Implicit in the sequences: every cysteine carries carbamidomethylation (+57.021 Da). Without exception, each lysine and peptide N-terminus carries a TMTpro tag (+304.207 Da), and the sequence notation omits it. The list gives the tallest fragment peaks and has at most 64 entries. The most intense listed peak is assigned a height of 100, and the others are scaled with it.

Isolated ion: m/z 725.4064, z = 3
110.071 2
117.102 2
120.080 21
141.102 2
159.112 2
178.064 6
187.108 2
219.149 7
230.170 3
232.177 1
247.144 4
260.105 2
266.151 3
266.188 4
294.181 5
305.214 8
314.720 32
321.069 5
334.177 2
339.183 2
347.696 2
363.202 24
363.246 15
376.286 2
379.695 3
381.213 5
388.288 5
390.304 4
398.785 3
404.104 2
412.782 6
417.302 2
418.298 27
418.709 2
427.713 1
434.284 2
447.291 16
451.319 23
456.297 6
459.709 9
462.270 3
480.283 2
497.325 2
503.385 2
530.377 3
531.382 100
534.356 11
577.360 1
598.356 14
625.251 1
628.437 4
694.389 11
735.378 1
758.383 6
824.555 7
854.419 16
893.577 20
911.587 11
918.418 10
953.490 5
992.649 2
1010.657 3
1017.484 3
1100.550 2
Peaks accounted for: 531.382 = b2, 418.298 = b1, 451.319 = y1, 120.080 = imm(F), 893.577 = b6-H2O, 854.419 = y4-CH4SO, 598.356 = y2, 534.356 = y2-CH4SO, 694.389 = y3-CH4SO, 911.587 = b6, 918.418 = y4, 459.709 = y4^2, 305.214 = whole tag, 824.555 = b5, 219.149 = internal VF-CO, 758.383 = y3, 381.213 = internal PPVS, 953.490 = y5-CH4SO, 294.181 = internal PPV, 321.069 = internal CC, 628.437 = b3, 247.144 = internal VF, 390.304 = a1, 1017.484 = y5, 1010.657 = b7, 379.695 = y3^2, 1100.550 = y6-CH4SO, 480.283 = internal PPVSV, 347.696 = y3-CH4SO^2, 503.385 = a2, 159.112 = internal VS-CO, 187.108 = internal VS, 334.177 = internal SVF, 992.649 = b7-H2O, 260.105 = internal VC, 427.713 = y4-CH4SO^2
Top candidate: ILPPVSVFVCCM(ox)K
Est. probability: 99%
Chemical formula: C86[13C]14H166N18[15N]4O24S3
Calculated mass: 2173.1959 Da
Precursor mass error: +0.7 ppm
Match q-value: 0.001
Source protein: Protein-arginine deiminase type-2 (PADI2, Q9Y2J8)
Taxon: Homo sapiens
Cleavage: one end was not made by the enzyme
Order not shown by the fragments: P4-V5

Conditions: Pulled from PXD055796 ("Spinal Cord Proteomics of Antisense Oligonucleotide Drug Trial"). This one is from Homo sapiens. Sample conditions: run type: fraction series; material: spinal cord tissue; extract: high-pH reversed-phase peptide fraction; fraction: 56. Digestion protease: trypsin. For these measurements the instrument was Orbitrap Astral and fragmentation was done by HCD.